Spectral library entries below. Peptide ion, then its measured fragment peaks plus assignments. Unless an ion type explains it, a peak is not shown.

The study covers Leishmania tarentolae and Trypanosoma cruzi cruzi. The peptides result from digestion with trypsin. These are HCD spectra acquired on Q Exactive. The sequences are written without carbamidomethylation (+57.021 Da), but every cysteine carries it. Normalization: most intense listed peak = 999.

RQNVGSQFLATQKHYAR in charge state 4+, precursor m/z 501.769
- 145.061 120 <internal GS>
- 155.082 49 <internal AT-H2O>
- 157.109 59 <y1-H2O+>
- 157.133 116 <internal LA-CO>
- 173.092 57 <internal AT>
- 175.119 344 <y1+>
- 185.128 102 <internal LA>
- 198.087 67 <internal SQ-H2O>
- 216.098 145 <internal SQ>
- 230.113 129 <internal TQ>
- 233.165 329 <internal FL-CO>
- 246.156 134 <y2+>
- 249.642 90 <b4++>
- 261.159 259 <internal FL>
- 269.637 56 <b5-NH3++>
- 273.641 77 <y4++>
- 278.153 59 <b5++>
- 285.167 156 <b2+>
- 286.175 45 <internal LAT>
- 332.195 72 <internal FLA>
- 371.214 89 <a3+>
- 382.181 68 <b3-NH3+>
- 399.209 999 <b3+>
- 409.218 335 <y3+>
- 452.243 113 <y7++>
- 470.283 187 <a4+>
- 478.758 51 <y8-H2O++>
- 487.762 255 <y8++>
- 498.280 315 <b4+>
- 544.304 302 <y9++>
- 546.279 758 <y4+>
- 555.300 680 <b5+>
- 617.838 323 <y10++>
- 624.319 172 <b6-H2O+>
- 642.332 255 <b6+>
- 672.862 45 <y11-H2O++>
- 673.358 141 <y11-NH3++>
- 674.374 374 <y5+>
- 742.392 118 <a7+>
- 752.374 56 <b7-H2O+>
- 753.894 55 <y13++>
- 770.393 475 <b7+>
- 802.434 181 <y6+>
- 889.463 88 <a8+>
- 899.458 60 <b8-H2O+>
- 903.477 241 <y7+>
- 917.462 105 <b8+>
- 974.520 304 <y8+>
- 1087.590 61 <y9+>
- 1088.597 61 <y9+ M+1>
Match confidence: 0.99